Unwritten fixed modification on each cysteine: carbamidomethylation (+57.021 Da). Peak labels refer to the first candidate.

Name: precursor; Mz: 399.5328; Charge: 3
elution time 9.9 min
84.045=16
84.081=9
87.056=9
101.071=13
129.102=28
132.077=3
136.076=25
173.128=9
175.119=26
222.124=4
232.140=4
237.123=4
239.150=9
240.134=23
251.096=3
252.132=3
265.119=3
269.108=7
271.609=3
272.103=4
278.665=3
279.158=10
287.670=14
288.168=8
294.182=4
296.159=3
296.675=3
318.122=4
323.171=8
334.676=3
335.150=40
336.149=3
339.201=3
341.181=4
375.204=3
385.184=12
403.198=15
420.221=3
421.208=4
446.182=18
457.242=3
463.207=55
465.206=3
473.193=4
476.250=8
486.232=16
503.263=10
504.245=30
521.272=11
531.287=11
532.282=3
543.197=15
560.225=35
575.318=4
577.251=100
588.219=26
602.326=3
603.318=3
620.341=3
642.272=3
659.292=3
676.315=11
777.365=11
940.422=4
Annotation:
y1 +R 175.119
y2 +C 335.150
y3 +Q 463.207
y4 +N 577.251
y5 +V 676.315
y6 +T 777.365
y7 +Y 940.422
b3 +QKY 420.221
b4 +T 521.272
b5 +V 620.341
y2-NH3 318.122
y3-NH3 446.182
y4-NH3 560.225
y5-NH3 659.292
b2-H2O 239.150
b2-NH3 240.134
b3-NH3 403.198
b4-H2O 503.263
b4-NH3 504.245
b4-H2O++ 252.132
b5-H2O 602.326
b5-NH3 603.318
a1 101.071
internal YT-CO 237.123
internal YT 265.119
imm(Q-NH3) 84.045
imm(K-NH3) 84.081
imm(N) 87.056
imm(Y) 136.076
Candidate sequences: {"QKYTVNQCR": 0.99}
Molecular formula: C49H81N17O16S | Calculated mass: 1195.5768 Da | Precursor mass error: -0.2 ppm | Explained intensity: 67% | Measured neutral mass: 1195.577 Da | Order taken from the database: Q1-K2

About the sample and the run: The sample was prepared from Homo sapiens. Conditions of this sample: material: depleted plasma; time: baseline; treatment: none (pre-treatment); clinical group: axial spondyloarthritis, non-responder. The digesting enzyme was trypsin. For these measurements the instrument was Q Exactive HF.